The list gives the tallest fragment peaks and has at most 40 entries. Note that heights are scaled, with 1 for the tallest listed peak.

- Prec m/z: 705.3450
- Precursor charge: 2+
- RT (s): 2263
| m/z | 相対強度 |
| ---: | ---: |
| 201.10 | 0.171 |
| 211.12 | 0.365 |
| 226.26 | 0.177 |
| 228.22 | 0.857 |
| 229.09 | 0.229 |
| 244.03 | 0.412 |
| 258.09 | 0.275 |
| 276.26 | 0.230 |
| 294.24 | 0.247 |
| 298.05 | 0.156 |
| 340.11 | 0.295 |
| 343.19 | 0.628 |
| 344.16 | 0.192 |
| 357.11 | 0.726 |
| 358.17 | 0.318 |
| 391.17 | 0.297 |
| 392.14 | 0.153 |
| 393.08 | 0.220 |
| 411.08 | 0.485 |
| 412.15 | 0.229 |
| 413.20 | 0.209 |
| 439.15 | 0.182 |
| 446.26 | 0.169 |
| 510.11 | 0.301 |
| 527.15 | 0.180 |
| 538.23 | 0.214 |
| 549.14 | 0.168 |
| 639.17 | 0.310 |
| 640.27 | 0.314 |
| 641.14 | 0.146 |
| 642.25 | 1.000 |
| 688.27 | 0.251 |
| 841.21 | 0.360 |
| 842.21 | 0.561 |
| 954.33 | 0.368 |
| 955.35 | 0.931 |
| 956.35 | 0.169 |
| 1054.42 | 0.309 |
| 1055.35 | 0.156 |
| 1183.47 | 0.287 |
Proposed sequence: LNEVLSDTFDEK - 99%
Matched intensity: 35%
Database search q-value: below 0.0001
Protein match: Nuclease SbcCD subunit D (sbcD, P23479)
Order not fixed by the main ion series: L1-N2, S6-D7, E11-K12
Annotation: 276.26 (y2); 391.17 (y3); 538.23 (y4); 639.17 (y5); 841.21 (y7); 954.33 (y8); 527.15 (y9²⁺); 228.22 (b2); 357.11 (b3); 258.09 (y2-H2O); 211.12 (b2-NH3); 340.11 (b3-NH3); 439.15 (b4-NH3)

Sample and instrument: Organism: Bacillus subtilis subsp. subtilis NCIB 3610 = ATCC 6051 = DSM 10. Experimental condition: strain: NCIB 3610; material: pellicle biofilm cells; time: 28 h. Proteins were cut into peptides with trypsin. MS2 fragmentation method: HCD. Fragment masses are of low resolution, good to about 0.5 m/z.